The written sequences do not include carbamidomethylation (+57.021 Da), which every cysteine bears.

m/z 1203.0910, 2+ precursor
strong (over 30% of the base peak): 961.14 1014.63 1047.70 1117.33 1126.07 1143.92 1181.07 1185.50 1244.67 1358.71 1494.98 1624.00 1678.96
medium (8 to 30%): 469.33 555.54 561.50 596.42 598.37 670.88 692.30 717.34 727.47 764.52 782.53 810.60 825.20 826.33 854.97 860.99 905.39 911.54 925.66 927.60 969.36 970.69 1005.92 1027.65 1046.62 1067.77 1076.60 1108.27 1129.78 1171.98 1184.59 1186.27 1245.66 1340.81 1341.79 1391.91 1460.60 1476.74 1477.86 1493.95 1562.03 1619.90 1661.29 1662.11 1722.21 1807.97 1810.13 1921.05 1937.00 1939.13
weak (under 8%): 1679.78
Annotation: 469.33 (y4), 596.42 (b5), 598.37 (y5), 727.47 (y6), 764.52 (b7-18), 782.53 (b7), 826.33 (y7), 911.54 (b8), 927.60 (y8), 1014.63 (y9), 1027.65 (y18^2), 1047.70 (b9), 1076.60 (b19^2), 1126.07 (b20^2), 1143.92 (y10), 1244.67 (y11), 1245.66 (y11+i), 1340.81 (y12-18), 1341.79 (y12-17), 1358.71 (y12), 1391.91 (b12), 1494.98 (y13), 1624.00 (y14), 1678.96 (b15), 1679.78 (b15+i), 1807.97 (b16), 1810.13 (y16), 1921.05 (y17-18), 1937.00 (b17), 1939.13 (y17)
First choice: TNK(+8.01)DESVEK(+8.01)NTESTVEETNVK(+8.01), firm
PTMs: a heavy SILAC label on K3, a heavy SILAC label on K9 and a heavy SILAC label on K21 | Matched intensity: 54% | Bond coverage: 16 of 20 | Neutral mass: 2404.167 Da | Stretches of unproven order: T1-K3, S6-V7, T18-N19

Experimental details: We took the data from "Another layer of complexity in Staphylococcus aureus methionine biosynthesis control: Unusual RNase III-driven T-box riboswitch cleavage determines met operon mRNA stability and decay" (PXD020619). The origin of the sample is Staphylococcus aureus subsp. aureus str. Newman. Experimental condition: strain: Newman; material: cells; medium: chemically defined medium without methionine; treatment: methionine addition after methionine deprivation; dose: 10 mM methionine. The proteins underwent trypsin digestion. Fragment masses are of low resolution, good to about 0.5 m/z.